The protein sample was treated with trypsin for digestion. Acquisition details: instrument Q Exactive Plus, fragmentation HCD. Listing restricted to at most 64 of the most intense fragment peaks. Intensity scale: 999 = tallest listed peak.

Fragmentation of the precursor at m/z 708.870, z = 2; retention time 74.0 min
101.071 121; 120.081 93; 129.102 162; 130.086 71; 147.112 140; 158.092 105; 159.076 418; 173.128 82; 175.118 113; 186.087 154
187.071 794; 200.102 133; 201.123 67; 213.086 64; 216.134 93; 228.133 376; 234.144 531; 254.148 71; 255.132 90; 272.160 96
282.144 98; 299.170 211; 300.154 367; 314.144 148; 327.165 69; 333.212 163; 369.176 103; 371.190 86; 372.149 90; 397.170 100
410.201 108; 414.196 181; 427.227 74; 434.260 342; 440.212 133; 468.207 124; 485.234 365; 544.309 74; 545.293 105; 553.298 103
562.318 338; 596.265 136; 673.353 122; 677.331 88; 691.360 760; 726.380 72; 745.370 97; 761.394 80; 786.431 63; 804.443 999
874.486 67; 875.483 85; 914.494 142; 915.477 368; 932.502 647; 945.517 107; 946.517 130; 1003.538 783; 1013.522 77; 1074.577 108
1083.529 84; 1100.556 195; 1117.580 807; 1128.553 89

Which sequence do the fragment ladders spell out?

Precursor m/z 708.870 at 2+ works out to 1415.725 Da neutral mass.

y series, reading in from the C-terminus, initial value water plus a proton (19.018):
y1 147.112: +128.094 = K
y2 234.144: +87.032 = S
y3 333.212: +99.068 = V
y4 434.260: +101.048 = T
y5 562.318: +128.058 = Q
y6 691.360: +129.042 = E
y7 804.443: +113.083 = L/I
y8 932.502: +128.059 = Q
y9 1003.538: +71.036 = A
y10 1117.580: +114.042 = N
Going from the last y ion to the whole peptide (MH+): 299.15 = possibly L/I + W

The b series goes from the N-terminus, and its starting value is a proton (1.007):
b ion 187.071: +186.064 = possibly W, or A + D, or E + G
b ion 300.154: +113.083 = L/I
b ion 414.196: +114.042 = N
b ion 485.234: +71.038 = A
b ion 726.380: +241.146 = possibly L/I + Q

So far the sequence reads [gap 186.064]LNAQLEQTVSK, with masses in place of the unread parts. Leu and Ile weigh the same, so both are written L.

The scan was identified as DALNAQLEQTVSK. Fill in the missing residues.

- DA: calculated 186.064, observed 186.064
Whole peptide: calculated 1415.726 Da, measured 1415.725.

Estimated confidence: 99%
Labelled peaks:
* 147.112 = y1 +K
* 234.144 = y2 +S
* 333.212 = y3 +V
* 434.260 = y4 +T
* 562.318 = y5 +Q
* 691.360 = y6 +E
* 804.443 = y7 +L
* 932.502 = y8 +Q
* 1003.538 = y9 +A
* 1117.580 = y10 +N
* 187.071 = b2 +DA
* 300.154 = b3 +L
* 414.196 = b4 +N
* 485.234 = b5 +A
* 726.380 = b7 +QL
* 129.102 = y1-H2O
* 130.086 = y1-NH3
* 216.134 = y2-H2O
* 544.309 = y5-H2O
* 545.293 = y5-NH3
* 673.353 = y6-H2O
* 786.431 = y7-H2O
* 914.494 = y8-H2O
* 915.477 = y8-NH3
* 1100.556 = y10-NH3
* 282.144 = b3-H2O
* 397.170 = b4-NH3
* 468.207 = b5-NH3
* 596.265 = b6-NH3
* 159.076 = a2
* 272.160 = a3
* 158.092 = internal NA-CO
* 173.128 = internal TV-CO
* 186.087 = internal NA
* 200.102 = internal AQ
* 201.123 = internal TV
* 228.133 = internal LN
* 299.170 = internal ALN
* 314.144 = internal NAQ
* 371.190 = internal QLE
* 427.227 = internal LNAQ
* 101.071 = immonium Q